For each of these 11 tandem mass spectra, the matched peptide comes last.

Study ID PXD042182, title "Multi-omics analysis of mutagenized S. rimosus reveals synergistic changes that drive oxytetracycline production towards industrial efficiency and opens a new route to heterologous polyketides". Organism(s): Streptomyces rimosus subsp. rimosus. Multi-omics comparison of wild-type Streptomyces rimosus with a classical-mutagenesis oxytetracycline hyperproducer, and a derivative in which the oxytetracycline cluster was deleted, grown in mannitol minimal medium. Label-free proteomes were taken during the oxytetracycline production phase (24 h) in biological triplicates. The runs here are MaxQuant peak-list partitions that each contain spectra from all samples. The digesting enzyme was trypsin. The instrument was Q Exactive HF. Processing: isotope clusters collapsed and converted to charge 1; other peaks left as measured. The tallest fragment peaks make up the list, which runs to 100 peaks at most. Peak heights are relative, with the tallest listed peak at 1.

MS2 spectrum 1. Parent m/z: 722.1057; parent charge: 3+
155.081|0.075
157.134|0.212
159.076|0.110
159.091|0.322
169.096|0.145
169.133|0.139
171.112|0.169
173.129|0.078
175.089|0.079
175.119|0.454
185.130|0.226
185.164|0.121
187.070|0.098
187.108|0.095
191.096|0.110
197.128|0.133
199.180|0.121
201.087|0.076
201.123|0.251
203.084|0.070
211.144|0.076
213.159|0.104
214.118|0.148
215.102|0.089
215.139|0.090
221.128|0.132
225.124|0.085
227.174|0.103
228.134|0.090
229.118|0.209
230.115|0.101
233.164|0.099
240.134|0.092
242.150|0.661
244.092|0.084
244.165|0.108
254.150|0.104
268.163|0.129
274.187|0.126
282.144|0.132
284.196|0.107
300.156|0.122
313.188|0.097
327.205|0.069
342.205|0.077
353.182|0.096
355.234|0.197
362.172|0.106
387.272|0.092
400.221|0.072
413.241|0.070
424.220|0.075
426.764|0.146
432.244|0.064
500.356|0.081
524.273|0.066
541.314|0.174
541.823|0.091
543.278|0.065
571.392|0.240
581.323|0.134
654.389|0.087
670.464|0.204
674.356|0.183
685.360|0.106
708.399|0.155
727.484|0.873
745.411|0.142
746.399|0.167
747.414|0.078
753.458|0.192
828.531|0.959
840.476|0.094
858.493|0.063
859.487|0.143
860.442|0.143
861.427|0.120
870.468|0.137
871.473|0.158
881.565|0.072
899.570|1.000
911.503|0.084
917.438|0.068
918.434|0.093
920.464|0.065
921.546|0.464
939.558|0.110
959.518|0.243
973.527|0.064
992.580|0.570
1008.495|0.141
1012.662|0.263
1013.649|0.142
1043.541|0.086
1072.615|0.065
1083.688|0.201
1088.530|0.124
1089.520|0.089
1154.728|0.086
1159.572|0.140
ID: LQLLDAVVSAAAIATGVALLVR, 99%
Peak identities: 175.119: y1 +R, 274.187: y2 +V, 387.272: y3 +L, 500.356: y4 +L, 571.392: y5 +A, 670.464: y6 +V, 727.484: y7 +G, 828.531: y8 +T, 899.570: y9 +A, 1012.662: y10 +I, 1083.688: y11 +A, 1154.728: y12 +A, 242.150: b2 +LQ, 355.234: b3 +L, 654.389: b6 +LDA, 753.458: b7 +V, 939.558: b9 +VS, 881.565: y9-H2O, 225.124: b2-NH3, 921.546: b9-H2O, 992.580: b10-H2O, 157.134: internal AI-CO, 159.076: internal SA, 169.096: internal VS-H2O, 171.112: internal AV, 185.130: internal AI, 185.164: internal LV-CO, 187.070: internal DA, 187.108: internal VS, 199.180: internal LL-CO, 201.123: internal LD-CO, 213.159: internal LV, 214.118: internal AAA, 227.174: internal LL, 228.134: internal GVA, 229.118: internal LD, 230.115: internal SAA, 284.196: internal VAL, 300.156: internal LDA, 327.205: internal AAAI, 342.205: internal LLD, 413.241: internal LLDA

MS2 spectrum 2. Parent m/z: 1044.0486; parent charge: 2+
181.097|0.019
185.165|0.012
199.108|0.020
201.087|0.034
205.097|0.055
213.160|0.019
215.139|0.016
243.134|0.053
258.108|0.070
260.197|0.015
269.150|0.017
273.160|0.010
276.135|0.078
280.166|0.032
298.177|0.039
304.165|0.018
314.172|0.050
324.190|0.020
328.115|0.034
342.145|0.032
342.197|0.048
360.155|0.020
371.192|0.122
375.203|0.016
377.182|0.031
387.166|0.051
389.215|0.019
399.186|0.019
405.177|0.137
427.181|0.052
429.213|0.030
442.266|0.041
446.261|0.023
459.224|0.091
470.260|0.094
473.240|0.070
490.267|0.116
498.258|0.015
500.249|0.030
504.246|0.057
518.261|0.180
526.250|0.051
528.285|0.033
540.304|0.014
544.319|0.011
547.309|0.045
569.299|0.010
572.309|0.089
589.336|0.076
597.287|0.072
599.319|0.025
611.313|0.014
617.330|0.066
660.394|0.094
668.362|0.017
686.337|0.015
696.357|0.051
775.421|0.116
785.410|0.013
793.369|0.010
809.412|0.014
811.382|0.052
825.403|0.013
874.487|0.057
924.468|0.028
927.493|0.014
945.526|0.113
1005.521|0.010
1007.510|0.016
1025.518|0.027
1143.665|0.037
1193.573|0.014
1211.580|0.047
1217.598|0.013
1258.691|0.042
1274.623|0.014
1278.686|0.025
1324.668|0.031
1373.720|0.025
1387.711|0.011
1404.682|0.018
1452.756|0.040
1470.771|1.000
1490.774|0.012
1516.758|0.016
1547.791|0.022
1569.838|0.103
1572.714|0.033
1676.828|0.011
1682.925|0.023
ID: FGAELVPDDVVAVDLTGEIK, 99%
Peak identities: 260.197: y2 +IK, 446.261: y4 +GE, 547.309: y5 +T, 660.394: y6 +L, 775.421: y7 +D, 874.487: y8 +V, 945.526: y9 +A, 1143.665: y11 +VV, 1258.691: y12 +D, 1373.720: y13 +D, 1470.771: y14 +P, 1569.838: y15 +V, 1682.925: y16 +L, 205.097: b2 +FG, 276.135: b3 +A, 405.177: b4 +E, 518.261: b5 +L, 617.330: b6 +V, 1452.756: y14-H2O, 387.166: b4-H2O, 500.249: b5-H2O, 599.319: b6-H2O, 377.182: a4, 490.267: a5, 589.336: a6, 185.165: internal LV-CO, 201.087: internal AE, 213.160: internal LV, 215.139: internal LT, 243.134: internal EL, 258.108: internal GAE, 314.172: internal AEL, 328.115: internal PDD, 371.192: internal GAEL, 427.181: internal VPDD, 526.250: internal PDDVV, 597.287: internal PDDVVA

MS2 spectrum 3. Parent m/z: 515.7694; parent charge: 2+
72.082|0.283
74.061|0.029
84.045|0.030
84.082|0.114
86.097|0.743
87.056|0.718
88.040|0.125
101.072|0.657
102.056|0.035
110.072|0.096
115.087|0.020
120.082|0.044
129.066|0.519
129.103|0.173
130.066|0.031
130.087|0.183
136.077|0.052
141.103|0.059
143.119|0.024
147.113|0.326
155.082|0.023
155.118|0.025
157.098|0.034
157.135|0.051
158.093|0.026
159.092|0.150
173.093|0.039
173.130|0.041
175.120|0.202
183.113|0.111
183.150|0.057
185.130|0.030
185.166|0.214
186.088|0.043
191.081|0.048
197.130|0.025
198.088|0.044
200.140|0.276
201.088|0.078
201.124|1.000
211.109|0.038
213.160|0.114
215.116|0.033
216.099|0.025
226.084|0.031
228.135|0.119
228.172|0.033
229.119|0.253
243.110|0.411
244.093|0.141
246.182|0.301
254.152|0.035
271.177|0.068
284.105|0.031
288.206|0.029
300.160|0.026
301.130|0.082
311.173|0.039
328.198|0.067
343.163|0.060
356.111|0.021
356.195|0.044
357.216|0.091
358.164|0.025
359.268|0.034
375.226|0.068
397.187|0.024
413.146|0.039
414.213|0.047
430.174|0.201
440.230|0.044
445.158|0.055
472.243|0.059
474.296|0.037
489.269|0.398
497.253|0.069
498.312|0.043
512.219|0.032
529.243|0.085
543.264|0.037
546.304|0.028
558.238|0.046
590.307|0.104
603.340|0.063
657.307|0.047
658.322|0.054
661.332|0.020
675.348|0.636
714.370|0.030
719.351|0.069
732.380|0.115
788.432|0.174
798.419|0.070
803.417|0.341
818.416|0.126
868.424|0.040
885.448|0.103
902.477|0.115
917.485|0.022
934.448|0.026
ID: GANLWNEVK, 99%
Peak identities: 147.113: y1 +K, 246.182: y2 +V, 375.226: y3 +E, 489.269: y4 +N, 675.348: y5 +W, 788.432: y6 +L, 902.477: y7 +N, 129.066: b2 +GA, 243.110: b3 +N, 356.195: b4 +L, 129.103: y1-H2O, 130.087: y1-NH3, 228.172: y2-H2O, 357.216: y3-H2O, 472.243: y4-NH3, 658.322: y5-NH3, 885.448: y7-NH3, 226.084: b3-NH3, 101.072: a2, 215.116: a3, 328.198: a4, 158.093: internal AN-CO, 186.088: internal AN, 200.140: internal NL-CO, 201.124: internal EV-CO, 211.109: internal EV-H2O, 216.099: internal NE-CO, 228.135: internal NL, 229.119: internal EV, 244.093: internal NE, 301.130: internal WN, 343.163: internal NEV, 414.213: internal NLW, 430.174: internal WNE, 529.243: internal WNEV, 72.082: V immonium, 84.045: E-H2O immonium, 84.082: K-NH3 immonium, 86.097: L/I immonium, 87.056: N immonium, 102.056: E immonium, 159.092: W immonium

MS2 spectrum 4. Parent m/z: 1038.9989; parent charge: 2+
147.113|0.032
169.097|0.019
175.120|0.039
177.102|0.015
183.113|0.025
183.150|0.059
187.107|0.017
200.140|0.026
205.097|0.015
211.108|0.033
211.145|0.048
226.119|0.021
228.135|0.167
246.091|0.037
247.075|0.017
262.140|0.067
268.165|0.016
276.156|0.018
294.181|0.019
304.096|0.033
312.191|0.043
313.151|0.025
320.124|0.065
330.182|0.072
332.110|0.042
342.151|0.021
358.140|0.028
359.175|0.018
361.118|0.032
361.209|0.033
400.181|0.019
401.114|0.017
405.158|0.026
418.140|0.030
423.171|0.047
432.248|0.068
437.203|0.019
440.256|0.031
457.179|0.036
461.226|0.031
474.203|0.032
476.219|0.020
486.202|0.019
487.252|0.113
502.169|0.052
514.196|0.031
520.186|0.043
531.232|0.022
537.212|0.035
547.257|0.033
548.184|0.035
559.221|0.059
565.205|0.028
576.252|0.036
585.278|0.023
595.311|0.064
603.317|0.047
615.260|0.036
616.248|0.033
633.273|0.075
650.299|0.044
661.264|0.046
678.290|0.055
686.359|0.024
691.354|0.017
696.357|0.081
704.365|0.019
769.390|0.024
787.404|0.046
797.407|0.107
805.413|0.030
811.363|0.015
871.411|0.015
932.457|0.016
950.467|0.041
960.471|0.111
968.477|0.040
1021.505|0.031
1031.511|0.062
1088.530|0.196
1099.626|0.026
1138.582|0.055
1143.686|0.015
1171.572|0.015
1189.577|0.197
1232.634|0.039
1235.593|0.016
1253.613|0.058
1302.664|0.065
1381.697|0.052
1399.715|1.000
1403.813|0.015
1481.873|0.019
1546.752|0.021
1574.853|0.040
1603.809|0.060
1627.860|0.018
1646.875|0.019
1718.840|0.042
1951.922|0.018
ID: LNMDGFPLTGAYTTYAVDK, 99%
Peak identities: 147.113: y1 +K, 262.140: y2 +D, 361.209: y3 +V, 432.248: y4 +A, 595.311: y5 +Y, 696.357: y6 +T, 797.407: y7 +T, 960.471: y8 +Y, 1031.511: y9 +A, 1088.530: y10 +G, 1189.577: y11 +T, 1302.664: y12 +L, 1399.715: y13 +P, 1603.809: y15 +GF, 1718.840: y16 +D, 228.135: b2 +LN, 359.175: b3 +M, 474.203: b4 +D, 531.232: b5 +G, 678.290: b6 +F, 1171.572: y11-H2O, 1381.697: y13-H2O, 691.354: y13-H2O²⁺, 211.108: b2-NH3, 342.151: b3-NH3, 457.179: b4-NH3, 514.196: b5-NH3, 661.264: b6-NH3, 871.411: b8-NH3, 200.140: a2, 650.299: a6, 177.102: internal GF-CO, 183.150: internal PL-CO, 205.097: internal GF, 211.145: internal PL, 246.091: internal NM, 247.075: internal MD, 294.181: internal PLT-H2O, 304.096: internal MDG, 312.191: internal PLT, 320.124: internal DGF, 361.118: internal NMD, 418.140: internal NMDG, 437.203: internal AYTT, 603.317: internal PLTGAY

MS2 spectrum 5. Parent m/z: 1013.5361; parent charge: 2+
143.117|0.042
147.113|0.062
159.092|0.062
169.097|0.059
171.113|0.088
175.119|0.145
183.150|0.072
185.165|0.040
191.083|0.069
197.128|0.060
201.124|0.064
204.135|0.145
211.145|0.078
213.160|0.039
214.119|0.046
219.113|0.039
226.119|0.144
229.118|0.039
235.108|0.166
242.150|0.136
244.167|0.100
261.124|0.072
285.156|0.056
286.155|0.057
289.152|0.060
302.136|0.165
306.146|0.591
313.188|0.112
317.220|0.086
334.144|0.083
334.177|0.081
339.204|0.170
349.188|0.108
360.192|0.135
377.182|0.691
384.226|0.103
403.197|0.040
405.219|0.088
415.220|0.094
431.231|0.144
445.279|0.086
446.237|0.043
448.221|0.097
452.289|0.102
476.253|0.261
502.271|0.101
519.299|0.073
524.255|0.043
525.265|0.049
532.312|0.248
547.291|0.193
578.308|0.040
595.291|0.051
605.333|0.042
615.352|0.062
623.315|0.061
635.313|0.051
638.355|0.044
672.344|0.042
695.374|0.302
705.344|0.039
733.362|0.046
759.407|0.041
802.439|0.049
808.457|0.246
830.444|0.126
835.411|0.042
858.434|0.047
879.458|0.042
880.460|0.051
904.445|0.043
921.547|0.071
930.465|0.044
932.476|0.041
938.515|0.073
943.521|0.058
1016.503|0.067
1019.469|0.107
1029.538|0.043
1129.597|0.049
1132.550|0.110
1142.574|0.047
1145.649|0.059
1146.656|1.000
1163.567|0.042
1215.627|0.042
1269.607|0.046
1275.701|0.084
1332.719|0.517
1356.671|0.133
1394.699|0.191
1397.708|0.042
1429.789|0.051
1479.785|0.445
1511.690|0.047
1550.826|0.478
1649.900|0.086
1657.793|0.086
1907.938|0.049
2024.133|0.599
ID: AAYAVAFGEPQILYSGAIGK, 99%
Peak identities: 147.113: y1 +K, 204.135: y2 +G, 317.220: y3 +I, 445.279: y5 +GA, 532.312: y6 +S, 695.374: y7 +Y, 808.457: y8 +L, 921.547: y9 +I, 1146.656: y11 +PQ, 1275.701: y12 +E, 638.355: y12²⁺, 1332.719: y13 +G, 1479.785: y14 +F, 1550.826: y15 +A, 1649.900: y16 +V, 306.146: b3 +AAY, 377.182: b4 +A, 476.253: b5 +V, 547.291: b6 +A, 733.362: b8-H2O, 349.188: a4, 143.117: internal AV-CO, 171.113: internal AV, 219.113: internal AF, 226.119: internal PQ, 235.108: internal AY, 242.150: internal QI, 334.144: internal FGE, 334.177: internal YAV, 339.204: internal PQI, 452.289: internal PQIL, 615.352: internal PQILY

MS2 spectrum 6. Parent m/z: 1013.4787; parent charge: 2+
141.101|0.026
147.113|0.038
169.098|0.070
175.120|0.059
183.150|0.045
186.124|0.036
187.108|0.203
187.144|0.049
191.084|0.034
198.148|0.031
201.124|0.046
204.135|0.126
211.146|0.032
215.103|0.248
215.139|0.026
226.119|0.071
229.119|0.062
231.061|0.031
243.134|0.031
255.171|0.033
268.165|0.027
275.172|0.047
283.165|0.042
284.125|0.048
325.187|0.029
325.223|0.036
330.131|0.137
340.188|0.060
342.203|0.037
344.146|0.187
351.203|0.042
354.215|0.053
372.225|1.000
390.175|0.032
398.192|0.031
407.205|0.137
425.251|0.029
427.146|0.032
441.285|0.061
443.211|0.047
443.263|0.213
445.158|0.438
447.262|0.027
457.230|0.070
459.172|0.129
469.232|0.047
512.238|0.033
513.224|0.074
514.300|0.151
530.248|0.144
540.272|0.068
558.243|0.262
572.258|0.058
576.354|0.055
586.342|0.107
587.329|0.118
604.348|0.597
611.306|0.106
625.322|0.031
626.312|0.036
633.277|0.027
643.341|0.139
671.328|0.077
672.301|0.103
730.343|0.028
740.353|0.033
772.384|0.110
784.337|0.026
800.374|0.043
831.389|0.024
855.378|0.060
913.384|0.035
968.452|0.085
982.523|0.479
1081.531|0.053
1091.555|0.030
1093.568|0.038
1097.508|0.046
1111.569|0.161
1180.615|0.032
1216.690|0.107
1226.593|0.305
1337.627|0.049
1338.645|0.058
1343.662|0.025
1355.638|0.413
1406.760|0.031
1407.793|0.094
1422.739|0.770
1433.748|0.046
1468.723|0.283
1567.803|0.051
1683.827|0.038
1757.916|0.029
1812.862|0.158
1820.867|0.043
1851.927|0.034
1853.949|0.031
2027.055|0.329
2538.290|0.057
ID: DVDDLLEDEPIEEAAPAGK, 99%
Peak identities: 147.113: y1 +K, 204.135: y2 +G, 275.172: y3 +A, 372.225: y4 +P, 443.263: y5 +A, 514.300: y6 +A, 643.341: y7 +E, 772.384: y8 +E, 982.523: y10 +PI, 1111.569: y11 +E, 1226.593: y12 +D, 1355.638: y13 +E, 1468.723: y14 +L, 215.103: b2 +DV, 330.131: b3 +D, 445.158: b4 +D, 558.243: b5 +L, 671.328: b6 +L, 800.374: b7 +E, 186.124: y2-H2O, 354.215: y4-H2O, 626.312: y7-NH3, 1337.627: y13-H2O, 427.146: b4-H2O, 187.108: a2, 530.248: a5, 141.101: internal AP-CO, 169.098: internal AP, 183.150: internal PI-CO, 201.124: internal DL-CO, 211.146: internal PI, 215.139: internal LE-CO, 226.119: internal PAG, 229.119: internal DL, 231.061: internal DD, 243.134: internal LE, 340.188: internal EPI, 342.203: internal DLL, 344.146: internal DDL, 457.230: internal DDLL, 469.232: internal EPIE, 540.272: internal PIEEA, 611.306: internal PIEEAA

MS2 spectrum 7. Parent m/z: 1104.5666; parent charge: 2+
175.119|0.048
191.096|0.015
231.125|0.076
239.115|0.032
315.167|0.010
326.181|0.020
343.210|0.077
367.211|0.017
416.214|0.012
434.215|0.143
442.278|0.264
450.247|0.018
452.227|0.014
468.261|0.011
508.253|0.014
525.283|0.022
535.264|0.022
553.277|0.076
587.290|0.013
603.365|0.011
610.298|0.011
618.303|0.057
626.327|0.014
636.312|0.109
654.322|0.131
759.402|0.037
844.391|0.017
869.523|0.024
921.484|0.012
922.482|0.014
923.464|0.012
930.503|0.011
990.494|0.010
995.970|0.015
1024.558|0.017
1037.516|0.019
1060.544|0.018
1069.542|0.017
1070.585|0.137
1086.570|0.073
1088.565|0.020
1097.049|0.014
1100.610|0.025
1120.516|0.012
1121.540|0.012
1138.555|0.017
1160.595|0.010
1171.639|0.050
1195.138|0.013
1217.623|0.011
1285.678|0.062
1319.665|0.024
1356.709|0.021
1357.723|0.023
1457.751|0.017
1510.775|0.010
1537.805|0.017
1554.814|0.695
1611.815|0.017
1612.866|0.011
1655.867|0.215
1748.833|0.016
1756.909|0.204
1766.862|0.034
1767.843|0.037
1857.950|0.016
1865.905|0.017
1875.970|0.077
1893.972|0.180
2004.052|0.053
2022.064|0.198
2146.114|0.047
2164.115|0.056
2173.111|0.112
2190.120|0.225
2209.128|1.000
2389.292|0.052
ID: ADKHTTPTANTPTITTDVPAR, 99%
Peak identities: 175.119: y1 +R, 343.210: y3 +PA, 442.278: y4 +V, 759.402: y7 +TTD, 1070.585: y10 +PTI, 1171.639: y11 +T, 1285.678: y12 +N, 1356.709: y13 +A, 1457.751: y14 +T, 1554.814: y15 +P, 1655.867: y16 +T, 1756.909: y17 +T, 1893.972: y18 +H, 2022.064: y19 +K, 315.167: b3 +ADK, 452.227: b4 +H, 553.277: b5 +T, 654.322: b6 +T, 923.464: b9 +PTA, 1138.555: b11 +NT, 618.303: b12²⁺ +P, 1766.862: b17, 326.181: y3-NH3, 1875.970: y18-H2O, 2004.052: y19-H2O, 1060.544: y20-NH3²⁺, 434.215: b4-H2O, 535.264: b5-H2O, 636.312: b6-H2O, 1748.833: b17-H2O, 525.283: a5, 626.327: a6, 239.115: internal HT, 367.211: internal KHT, 468.261: internal KHTT, 1357.723: y13 M+1

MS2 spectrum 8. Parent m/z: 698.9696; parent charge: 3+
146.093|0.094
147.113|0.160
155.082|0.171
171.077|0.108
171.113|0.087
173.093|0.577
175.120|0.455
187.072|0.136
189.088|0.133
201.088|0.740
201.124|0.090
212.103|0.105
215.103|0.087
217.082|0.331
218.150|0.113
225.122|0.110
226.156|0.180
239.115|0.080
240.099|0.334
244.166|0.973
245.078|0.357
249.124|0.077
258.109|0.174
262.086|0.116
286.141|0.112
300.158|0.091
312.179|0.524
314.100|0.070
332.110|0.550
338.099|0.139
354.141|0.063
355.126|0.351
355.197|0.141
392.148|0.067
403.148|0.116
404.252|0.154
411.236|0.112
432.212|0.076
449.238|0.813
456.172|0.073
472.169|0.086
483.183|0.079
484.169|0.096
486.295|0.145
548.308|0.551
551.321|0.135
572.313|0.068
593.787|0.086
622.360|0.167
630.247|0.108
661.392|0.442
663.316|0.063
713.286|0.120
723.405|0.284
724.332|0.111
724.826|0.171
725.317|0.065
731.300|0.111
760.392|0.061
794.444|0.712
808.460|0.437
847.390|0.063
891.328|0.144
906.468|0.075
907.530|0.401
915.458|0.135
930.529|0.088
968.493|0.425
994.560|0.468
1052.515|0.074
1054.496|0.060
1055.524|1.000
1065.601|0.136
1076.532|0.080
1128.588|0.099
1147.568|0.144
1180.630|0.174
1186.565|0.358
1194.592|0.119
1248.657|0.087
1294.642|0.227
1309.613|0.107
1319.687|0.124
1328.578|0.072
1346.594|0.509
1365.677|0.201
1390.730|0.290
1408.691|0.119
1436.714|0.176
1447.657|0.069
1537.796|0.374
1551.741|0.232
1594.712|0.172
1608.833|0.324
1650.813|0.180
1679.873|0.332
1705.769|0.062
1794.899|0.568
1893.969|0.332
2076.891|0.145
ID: QQDEFTC[+57.0215]MSC[+57.0215]FLVHHR, 99%
Peak identities: 175.120: y1 +R, 312.179: y2 +H, 449.238: y3 +H, 225.122: y3²⁺, 548.308: y4 +V, 661.392: y5 +L, 808.460: y6 +F, 968.493: y7 +C[+57.0215], 1055.524: y8 +S, 1186.565: y9 +M, 593.787: y9²⁺, 1346.594: y10 +C[+57.0215], 1447.657: y11 +T, 724.332: y11²⁺, 1594.712: y12 +F, 432.212: y3-NH3, 1328.578: y10-H2O, 239.115: b2-H2O, 240.099: b2-NH3, 354.141: b3-H2O, 355.126: b3-NH3, 483.183: b4-H2O, 484.169: b4-NH3, 731.300: b6-H2O, 891.328: b7-H2O, 392.148: internal DEF

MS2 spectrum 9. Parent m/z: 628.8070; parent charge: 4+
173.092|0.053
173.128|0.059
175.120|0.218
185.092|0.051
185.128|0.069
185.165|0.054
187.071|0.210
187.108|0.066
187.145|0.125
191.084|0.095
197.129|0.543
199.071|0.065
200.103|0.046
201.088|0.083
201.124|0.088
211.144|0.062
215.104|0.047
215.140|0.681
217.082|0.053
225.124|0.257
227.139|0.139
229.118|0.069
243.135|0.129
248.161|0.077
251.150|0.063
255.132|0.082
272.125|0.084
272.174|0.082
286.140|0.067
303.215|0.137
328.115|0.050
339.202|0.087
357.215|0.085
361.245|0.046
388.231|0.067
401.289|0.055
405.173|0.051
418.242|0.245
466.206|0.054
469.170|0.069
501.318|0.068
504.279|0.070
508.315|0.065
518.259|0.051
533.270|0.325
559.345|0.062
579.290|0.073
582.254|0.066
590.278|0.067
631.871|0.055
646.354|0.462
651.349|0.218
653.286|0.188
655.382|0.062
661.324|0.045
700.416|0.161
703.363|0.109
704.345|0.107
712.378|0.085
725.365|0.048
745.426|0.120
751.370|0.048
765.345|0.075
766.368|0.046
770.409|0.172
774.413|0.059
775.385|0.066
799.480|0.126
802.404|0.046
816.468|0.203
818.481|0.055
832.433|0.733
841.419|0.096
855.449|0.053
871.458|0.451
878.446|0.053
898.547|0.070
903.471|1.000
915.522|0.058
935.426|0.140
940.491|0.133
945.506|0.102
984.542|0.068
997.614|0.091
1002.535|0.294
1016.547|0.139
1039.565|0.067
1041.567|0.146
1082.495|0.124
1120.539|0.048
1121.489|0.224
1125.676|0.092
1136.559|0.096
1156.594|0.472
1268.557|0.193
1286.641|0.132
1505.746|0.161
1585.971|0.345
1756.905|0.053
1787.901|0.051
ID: ELGEDNVHIGPSDFVAWLDDRK, 90%
Peak identities: 303.215: y2 +RK, 418.242: y3 +D, 533.270: y4 +D, 646.354: y5 +L, 832.433: y6 +W, 903.471: y7 +A, 1002.535: y8 +V, 1505.746: y13, 878.446: y15²⁺ +HI, 243.135: b2 +EL, 225.124: b2-H2O, 215.140: a2, 466.206: internal DNVH

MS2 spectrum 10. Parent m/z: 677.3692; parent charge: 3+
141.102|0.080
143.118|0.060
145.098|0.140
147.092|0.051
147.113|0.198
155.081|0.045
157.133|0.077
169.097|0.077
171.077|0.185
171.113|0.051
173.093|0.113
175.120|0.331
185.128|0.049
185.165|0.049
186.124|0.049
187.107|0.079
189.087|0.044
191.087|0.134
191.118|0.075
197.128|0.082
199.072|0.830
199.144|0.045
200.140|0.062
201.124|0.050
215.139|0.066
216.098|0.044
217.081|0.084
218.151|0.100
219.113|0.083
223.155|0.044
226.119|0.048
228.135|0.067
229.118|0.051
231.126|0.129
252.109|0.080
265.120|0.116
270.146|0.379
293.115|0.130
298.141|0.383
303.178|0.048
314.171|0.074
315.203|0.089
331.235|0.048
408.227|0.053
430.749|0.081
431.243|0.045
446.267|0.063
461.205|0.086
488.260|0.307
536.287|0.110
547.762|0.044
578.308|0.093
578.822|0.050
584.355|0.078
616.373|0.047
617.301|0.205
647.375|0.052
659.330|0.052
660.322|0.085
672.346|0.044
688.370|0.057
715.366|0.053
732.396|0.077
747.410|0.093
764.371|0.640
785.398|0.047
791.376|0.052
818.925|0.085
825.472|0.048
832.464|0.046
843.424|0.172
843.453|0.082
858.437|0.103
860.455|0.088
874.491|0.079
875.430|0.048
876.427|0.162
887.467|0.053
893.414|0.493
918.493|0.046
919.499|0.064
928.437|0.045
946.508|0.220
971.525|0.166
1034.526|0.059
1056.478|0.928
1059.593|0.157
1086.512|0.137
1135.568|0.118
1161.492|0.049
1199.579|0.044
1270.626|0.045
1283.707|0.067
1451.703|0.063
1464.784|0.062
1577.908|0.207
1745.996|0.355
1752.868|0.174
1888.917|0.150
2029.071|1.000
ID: KHNLVNHQLAQMGLDLAK, 90%
Peak identities: 147.113: y1 +K, 218.151: y2 +A, 331.235: y3 +L, 446.267: y4 +D, 616.373: y6 +GL, 747.410: y7 +M, 946.508: y9 +AQ, 1059.593: y10 +L, 843.453: b7, 971.525: b8 +Q, 1283.707: b11 +LAQ, 200.140: y2-H2O, 201.124: y2-NH3, 858.437: y8-NH3

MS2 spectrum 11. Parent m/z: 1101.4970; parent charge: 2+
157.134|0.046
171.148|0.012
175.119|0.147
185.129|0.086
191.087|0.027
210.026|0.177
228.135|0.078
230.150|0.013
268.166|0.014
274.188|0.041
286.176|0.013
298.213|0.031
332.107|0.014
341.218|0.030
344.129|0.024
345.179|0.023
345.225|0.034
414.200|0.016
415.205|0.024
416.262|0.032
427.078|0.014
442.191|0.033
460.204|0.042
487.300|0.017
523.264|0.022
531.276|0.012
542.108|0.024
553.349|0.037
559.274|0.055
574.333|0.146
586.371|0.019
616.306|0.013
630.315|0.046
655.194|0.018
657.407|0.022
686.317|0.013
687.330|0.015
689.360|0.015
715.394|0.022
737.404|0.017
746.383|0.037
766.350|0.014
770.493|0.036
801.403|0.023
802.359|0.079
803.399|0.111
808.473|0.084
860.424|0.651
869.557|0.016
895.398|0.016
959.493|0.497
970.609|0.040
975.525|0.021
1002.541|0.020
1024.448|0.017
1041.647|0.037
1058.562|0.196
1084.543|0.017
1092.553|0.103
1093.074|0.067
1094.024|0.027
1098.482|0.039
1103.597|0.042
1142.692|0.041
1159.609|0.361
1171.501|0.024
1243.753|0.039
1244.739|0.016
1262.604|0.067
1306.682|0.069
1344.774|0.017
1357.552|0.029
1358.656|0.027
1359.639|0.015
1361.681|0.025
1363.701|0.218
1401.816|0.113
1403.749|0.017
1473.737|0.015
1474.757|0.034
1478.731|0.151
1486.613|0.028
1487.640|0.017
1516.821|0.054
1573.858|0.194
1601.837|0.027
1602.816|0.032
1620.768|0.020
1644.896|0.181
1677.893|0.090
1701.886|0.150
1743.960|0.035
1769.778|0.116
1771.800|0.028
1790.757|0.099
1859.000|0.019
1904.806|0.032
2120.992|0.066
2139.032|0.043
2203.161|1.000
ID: VVSM[+15.9949]PSVEWFEEQDQGYR, 90%
Peak identities: 175.119: y1 +R, 523.264: y4 +QGY, 766.350: y6 +QD, 895.398: y7 +E, 1024.448: y8 +E, 1171.501: y9 +F, 1486.613: y11 +EW, 1769.778: y14 +PSV, 286.176: b3 +VVS, 268.166: b3-H2O, 415.205: b4-H2O, 1790.757: b15-NH3, 171.148: a2